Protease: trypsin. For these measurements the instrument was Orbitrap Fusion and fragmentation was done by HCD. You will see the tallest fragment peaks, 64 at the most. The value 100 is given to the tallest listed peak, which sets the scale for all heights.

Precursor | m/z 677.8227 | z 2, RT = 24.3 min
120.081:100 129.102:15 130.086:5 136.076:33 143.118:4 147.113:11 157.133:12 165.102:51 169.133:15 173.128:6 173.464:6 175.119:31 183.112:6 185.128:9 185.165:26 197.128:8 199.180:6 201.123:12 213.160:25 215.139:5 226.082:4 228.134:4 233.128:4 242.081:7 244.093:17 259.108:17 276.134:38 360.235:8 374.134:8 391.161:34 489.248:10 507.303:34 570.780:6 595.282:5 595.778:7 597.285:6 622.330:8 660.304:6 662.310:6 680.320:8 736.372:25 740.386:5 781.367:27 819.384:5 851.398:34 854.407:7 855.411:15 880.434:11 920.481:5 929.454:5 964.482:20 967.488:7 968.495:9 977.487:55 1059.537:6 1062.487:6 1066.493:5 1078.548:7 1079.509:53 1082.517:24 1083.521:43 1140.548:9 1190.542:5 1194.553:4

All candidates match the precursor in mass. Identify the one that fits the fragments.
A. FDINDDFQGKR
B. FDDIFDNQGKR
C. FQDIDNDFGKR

Candidate C. For the b and y ions, the match counts are 2 for A, 2 for B and 10 for C.

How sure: 99%
Peak annotations: 175.119 y1 | 360.235 y3 | 507.303 y4 | 622.330 y5 | 736.372 y6 | 851.398 y7 | 964.482 y8 | 1079.509 y9 | 276.134 b2 | 391.161 b3 | 1062.487 y9-NH3 | 1190.542 y10-NH3 | 595.282 y10-H2O++ | 595.778 y10-NH3++ | 259.108 b2-NH3 | 374.134 b3-NH3 | 244.093 internal QD | 120.081 imm. F
Another precursor seems to contribute: VLYPVTSSETTR/2 at m/z 676.86, with 213.160 b2 | 680.320 y6 | 781.367 y7 | 880.434 y8 | 977.487 y9 | 1140.548 y10